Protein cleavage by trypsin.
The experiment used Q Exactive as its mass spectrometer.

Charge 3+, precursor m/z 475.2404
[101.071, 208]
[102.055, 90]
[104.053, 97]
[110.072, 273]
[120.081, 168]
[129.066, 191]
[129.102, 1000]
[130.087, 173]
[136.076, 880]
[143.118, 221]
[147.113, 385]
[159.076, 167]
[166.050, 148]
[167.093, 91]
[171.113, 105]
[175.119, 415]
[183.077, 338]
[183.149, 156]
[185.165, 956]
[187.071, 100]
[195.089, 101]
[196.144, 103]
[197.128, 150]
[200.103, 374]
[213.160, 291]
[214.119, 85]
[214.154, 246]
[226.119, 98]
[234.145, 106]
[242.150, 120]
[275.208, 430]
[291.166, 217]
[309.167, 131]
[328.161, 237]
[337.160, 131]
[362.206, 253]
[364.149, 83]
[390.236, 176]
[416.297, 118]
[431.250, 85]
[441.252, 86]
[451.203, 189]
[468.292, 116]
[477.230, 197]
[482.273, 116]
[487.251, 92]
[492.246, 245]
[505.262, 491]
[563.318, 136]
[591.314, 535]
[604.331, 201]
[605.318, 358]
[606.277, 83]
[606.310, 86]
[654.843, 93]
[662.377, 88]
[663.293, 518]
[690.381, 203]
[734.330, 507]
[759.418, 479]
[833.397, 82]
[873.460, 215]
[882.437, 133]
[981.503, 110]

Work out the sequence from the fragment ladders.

Precursor record: m/z 475.2404 | charge 3+ | neutral mass 1422.699 Da.

y ions read from the C-terminal end; the starting point is water plus a proton (19.018):
y1 147.113: +128.095 = K
y2 234.145: +87.032 = S
y3 291.166: +57.021 = G
y4 362.206: +71.040 = A
y5 477.230: +115.024 = D
y6 606.277: +129.047 = E
y7 663.293: +57.016 = G
y8 734.330: +71.037 = A
y9 833.397: +99.067 = V
End of the y ladder to MH+: 590.31 = a stretch of undetermined residues

Start at 1.007 (a proton) and follow the b series from the N-terminus:
b? 492.246: +491.239 = a stretch of undetermined residues
b? 591.314: +99.068 = V
b? 690.381: +99.067 = V

From these steps alone: {491.239}VVAGEDAGSK.

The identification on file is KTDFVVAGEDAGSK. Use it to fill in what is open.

KTDF weighs 491.238, for the gap of 491.239.
Calculated mass 1422.699 Da; observed 1422.699 Da.

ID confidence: very high
Fragment assignments:
147.113	y1
234.145	y2
291.166	y3
362.206	y4
477.230	y5
606.277	y6
663.293	y7
734.330	y8
833.397	y9
492.246	b4
591.314	b5
690.381	b6
129.102	y1-H2O
130.087	y1-NH3
563.318	a5
364.149	internal-TDF
102.055	imm E
120.081	imm F